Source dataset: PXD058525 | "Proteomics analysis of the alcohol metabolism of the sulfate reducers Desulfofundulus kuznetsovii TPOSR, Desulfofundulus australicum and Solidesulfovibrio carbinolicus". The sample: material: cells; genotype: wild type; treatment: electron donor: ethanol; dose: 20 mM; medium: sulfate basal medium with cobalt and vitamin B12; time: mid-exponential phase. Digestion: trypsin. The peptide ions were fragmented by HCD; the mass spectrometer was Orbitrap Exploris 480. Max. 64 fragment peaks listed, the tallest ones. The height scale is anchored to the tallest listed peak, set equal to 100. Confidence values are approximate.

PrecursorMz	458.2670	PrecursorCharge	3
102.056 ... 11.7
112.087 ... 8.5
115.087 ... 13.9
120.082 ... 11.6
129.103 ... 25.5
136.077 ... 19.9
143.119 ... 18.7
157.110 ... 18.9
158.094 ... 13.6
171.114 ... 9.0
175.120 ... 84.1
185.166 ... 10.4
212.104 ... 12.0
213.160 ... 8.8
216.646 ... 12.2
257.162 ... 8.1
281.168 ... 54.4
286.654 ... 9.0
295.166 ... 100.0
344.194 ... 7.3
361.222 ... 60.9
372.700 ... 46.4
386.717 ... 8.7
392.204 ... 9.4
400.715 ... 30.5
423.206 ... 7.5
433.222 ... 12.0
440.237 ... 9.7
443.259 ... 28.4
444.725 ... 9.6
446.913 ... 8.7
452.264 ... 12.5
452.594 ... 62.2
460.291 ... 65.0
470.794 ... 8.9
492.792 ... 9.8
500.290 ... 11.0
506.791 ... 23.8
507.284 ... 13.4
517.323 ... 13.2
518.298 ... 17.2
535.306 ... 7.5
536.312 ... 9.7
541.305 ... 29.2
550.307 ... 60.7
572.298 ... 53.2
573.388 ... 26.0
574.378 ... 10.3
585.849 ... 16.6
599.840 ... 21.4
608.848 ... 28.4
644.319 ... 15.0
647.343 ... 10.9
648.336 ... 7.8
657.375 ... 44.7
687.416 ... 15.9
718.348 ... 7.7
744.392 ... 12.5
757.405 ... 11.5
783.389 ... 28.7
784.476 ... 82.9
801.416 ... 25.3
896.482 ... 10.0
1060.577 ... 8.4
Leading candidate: RRFEPNLVSVR
Certainty: 0.99
Mods: none
Intensity explained: 62%
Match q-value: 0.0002
Measured neutral mass: 1371.779 Da
Stretches of unproven order: F3-E4
Peak annotations: Imm-E = 102.056, Imm-R-17 = 112.087, Imm-F = 120.082, b2^2+ = 157.110, y1-17 = 158.094, y1 = 175.120, int LV-28 = 185.166, int PN = 212.104, int LV = 213.160, y2-17 = 257.162, b4-17^2+ = 286.654, b4^2+ = 295.166, y3-17 = 344.194, y3 = 361.222, b6-17^2+ = 392.204, b6^2+ = 400.715, int RFE = 433.222, prec-18^3+ = 452.264, prec-17^3+ = 452.594, y4 = 460.291, b8^2+ = 506.791, b9-18^2+ = 541.305, b9^2+ = 550.307, b4-17 = 572.298, b10^2+ = 599.840, y10^2+ = 608.848, y6 = 687.416, b6-17 = 783.389, y7 = 784.476, b7-17 = 896.482, y9 = 1060.577
Likely interfering peptide: LGPEEITR, charge 2, m/z 457.75; its peaks: b2 = 171.114, y4 = 518.298, y5 = 647.343, y6 = 744.392, y7 = 801.416